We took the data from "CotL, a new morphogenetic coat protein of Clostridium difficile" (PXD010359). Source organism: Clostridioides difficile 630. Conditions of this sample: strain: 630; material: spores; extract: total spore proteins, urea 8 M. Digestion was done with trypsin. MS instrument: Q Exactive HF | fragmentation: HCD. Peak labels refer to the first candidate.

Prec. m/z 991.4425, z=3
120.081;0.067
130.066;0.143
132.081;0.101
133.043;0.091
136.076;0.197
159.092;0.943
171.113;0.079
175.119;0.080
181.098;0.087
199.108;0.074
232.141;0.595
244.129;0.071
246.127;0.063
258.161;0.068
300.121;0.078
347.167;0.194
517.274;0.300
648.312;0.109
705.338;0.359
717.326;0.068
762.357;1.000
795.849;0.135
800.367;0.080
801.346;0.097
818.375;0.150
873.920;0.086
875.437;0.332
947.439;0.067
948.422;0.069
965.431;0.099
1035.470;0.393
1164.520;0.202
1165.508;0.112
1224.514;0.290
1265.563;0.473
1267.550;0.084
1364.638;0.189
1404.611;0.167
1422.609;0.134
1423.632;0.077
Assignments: 175.12: y1, 232.14: y2, 347.17: y3, 517.27: y5, 648.31: y6, 705.34: y7, 762.36: y8, 875.44: y9, 1035.47: y10, 1164.52: y11, 1265.56: y12, 1364.64: y13, 199.11: b2, 818.38: b7, 965.43: b8, 1224.51: b11, 1422.61: b13, 181.10: b2-18, 800.37: b7-18, 801.35: b7-17, 947.44: b8-18, 948.42: b8-17, 1404.61: b13-18, 171.11: a2, 717.33: int PDYNNL, 120.08: Imm-F, 133.04: Imm-C(cam), 136.08: Imm-Y, 159.09: Imm-W
Candidate: TPDYNNLFSGDPTWVTEC(cam)IGGMGIDGR, 99%
Modified residues: carbamidomethylation on C18; Monoisotopic mass: 2971.3117 Da; Error: -2.0 ppm; Bonds covered: 17 of 26; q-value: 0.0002; Protein match: Formate acetyltransferase (plfB, Q189V5); Residues: 309-335; Protein's organism: Clostridioides difficile; Neutral mass: 2971.306 Da